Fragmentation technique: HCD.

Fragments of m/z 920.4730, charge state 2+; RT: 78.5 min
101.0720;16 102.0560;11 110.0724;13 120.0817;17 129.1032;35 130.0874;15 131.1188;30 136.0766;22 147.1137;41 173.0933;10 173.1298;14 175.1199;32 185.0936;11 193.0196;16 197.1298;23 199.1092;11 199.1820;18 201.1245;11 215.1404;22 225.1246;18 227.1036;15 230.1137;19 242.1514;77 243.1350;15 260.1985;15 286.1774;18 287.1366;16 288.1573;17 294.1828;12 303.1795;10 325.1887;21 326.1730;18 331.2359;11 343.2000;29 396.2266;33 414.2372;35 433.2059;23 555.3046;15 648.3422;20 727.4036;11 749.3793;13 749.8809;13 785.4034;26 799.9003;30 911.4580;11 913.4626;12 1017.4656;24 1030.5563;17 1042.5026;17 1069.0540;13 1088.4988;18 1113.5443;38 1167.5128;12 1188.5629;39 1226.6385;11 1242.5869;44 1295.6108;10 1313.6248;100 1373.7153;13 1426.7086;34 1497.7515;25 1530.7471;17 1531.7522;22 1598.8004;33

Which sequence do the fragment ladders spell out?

Charge 2+ and m/z 920.4730 put the neutral mass of the precursor at 1838.931 Da.

In the y series, reading runs from the C-terminus and begins at water plus a proton (19.018):
y1 147.1137: +128.0959 = K
y2 260.1985: +113.0848 = L/I
y3 331.2359: +71.0374 = A
y? 648.3422: +317.1063 = possibly M + W (order not shown)
y? 785.4034: +137.0612 = H
y? 913.4626: +128.0592 = Q
y? 1042.5026: +129.0400 = E
y? 1113.5443: +71.0417 = A
y? 1242.5869: +129.0426 = E
y? 1313.6248: +71.0379 = A
y? 1426.7086: +113.0838 = L/I
y? 1497.7515: +71.0429 = A
y? 1598.8004: +101.0489 = T
From the last y ion up to MH+: 241.14 = possibly L/I + Q (order not shown)

Reading from the N-terminal end, the b series starts at a proton (1.007):
b2 242.1514: +241.1441 = possibly L/I + Q (order not shown)
b3 343.2000: +101.0486 = T
b4 414.2372: +71.0372 = A
b? 727.4036: +313.1664 = a stretch that the mass alone does not identify

What the steps support is <241.1441>TALAEAEQH<317.1063>ALK; they leave the rest open. L stands for leucine or isoleucine, which have the same mass.

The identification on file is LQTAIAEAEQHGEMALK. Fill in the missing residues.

The gap of 241.1441 is LQ, calculated 241.143.
The gap of 317.1063 is GEM, calculated 317.105.
Total: 1838.920 Da calculated, 1838.931 Da from the precursor.

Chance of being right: 99%
Peak annotations:
y12	1313.6248
b2	242.1514
y11	1242.5869
y1	147.1137
y10	1113.5443
b4	414.2372
y1-H2O	129.1032
y13	1426.7086
y15	1598.8004
b4-H2O	396.2266
y15++	799.9003
b3	343.2000
y7	785.4034
y14	1497.7515
b3-H2O	325.1887
y6	648.3422
QT internal	230.1137
b3-NH3	326.1730
TAI internal	286.1774
b2-NH3	225.1246
y9	1042.5026
immonium Q	101.0720
y2	260.1985
y1-NH3	130.0874
immonium H	110.0724
y14++ M+1	749.8809
y14++	749.3793
y8	913.4626
b7	727.4036
immonium E	102.0560
y3	331.2359
y12-H2O	1295.6108
TA internal	173.0933